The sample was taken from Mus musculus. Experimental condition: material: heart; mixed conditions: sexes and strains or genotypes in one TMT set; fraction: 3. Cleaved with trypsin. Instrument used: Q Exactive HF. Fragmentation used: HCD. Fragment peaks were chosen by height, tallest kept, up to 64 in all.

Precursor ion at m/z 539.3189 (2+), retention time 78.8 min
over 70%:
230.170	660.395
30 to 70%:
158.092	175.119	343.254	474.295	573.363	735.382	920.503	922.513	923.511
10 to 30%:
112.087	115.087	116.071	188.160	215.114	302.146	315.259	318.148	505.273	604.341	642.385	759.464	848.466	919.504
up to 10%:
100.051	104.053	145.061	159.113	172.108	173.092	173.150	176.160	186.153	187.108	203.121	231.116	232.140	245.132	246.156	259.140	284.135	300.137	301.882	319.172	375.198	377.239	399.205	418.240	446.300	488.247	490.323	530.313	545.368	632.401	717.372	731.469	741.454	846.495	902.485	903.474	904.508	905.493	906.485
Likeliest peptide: (+229.16)-LMVSVSGR
Assignment confidence: 99%
PTMs: a TMT 6/10/11-plex tag on the N-terminus
Molecular formula: C43[13C]4H85N12[15N]O13S
Monoisotopic mass: 1076.6215 Da
Error: +1.6 ppm
Matched intensity: 67%
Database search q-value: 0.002
Source protein: Titin (Ttn, A2ASS6)
Residues: 31255-31262
Species: Mus musculus
Observed mass: 1076.623 Da
Identified fragments:
whole tag 230.170
b4 660.395
b2 474.295
y1 175.119
y1-NH3 158.092
b1 343.254
b3 573.363
y7 735.382
a1 315.259
y3-NH3 302.146
b4-H2O 642.385
R-NH3 immonium 112.087
y6 604.341
y2-NH3 215.114
y5 505.273
b5 759.464
int(MVS) 318.148
int(MVS-H2O) 300.137
y2 232.140
y3 319.172
b6 846.495
int(VS) 187.108
b5-H2O 741.454
a5 731.469
int(MV-CO) 203.121
int(VS-CO) 159.113
a2 446.300
a3 545.368
y4 418.240
int(MV) 231.116
y5-NH3 488.247
a4 632.401
M immonium 104.053
p-H2O++ 530.313
y7-H2O 717.372
int(SG) 145.061